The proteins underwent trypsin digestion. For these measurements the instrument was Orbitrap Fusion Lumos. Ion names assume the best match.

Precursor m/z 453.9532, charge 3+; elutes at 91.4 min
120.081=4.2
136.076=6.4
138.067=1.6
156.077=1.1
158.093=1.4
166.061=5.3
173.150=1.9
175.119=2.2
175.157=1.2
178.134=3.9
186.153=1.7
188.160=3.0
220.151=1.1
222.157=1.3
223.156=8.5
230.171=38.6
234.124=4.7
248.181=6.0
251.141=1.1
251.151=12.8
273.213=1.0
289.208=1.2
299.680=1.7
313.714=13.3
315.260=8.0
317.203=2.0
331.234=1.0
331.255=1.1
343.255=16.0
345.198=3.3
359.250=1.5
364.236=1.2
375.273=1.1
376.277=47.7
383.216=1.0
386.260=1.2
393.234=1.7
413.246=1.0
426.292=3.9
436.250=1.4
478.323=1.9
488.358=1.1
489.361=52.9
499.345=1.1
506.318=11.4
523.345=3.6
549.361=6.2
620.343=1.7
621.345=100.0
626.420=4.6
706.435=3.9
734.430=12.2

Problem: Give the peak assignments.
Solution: {"376.277": "y(1)", "489.361": "y(2)", "626.420": "y(3)", "313.714": "y(3)^2", "343.255": "b(1)", "506.318": "b(2)", "621.345": "b(3)", "734.430": "b(4)", "436.250": "b(5)^2", "359.250": "y(1)-NH3", "315.260": "a(1)", "478.323": "a(2)", "706.435": "a(4)", "223.156": "int(LH-CO)", "251.151": "int(LH)", "364.236": "int(LHL)", "136.076": "Y immonium", "230.171": "cleaved tag"}

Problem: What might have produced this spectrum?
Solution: [TMT6plex]-LYDLHLK[TMT6plex]
Reliability: 99%

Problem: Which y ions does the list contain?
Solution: y1, y2 and y3.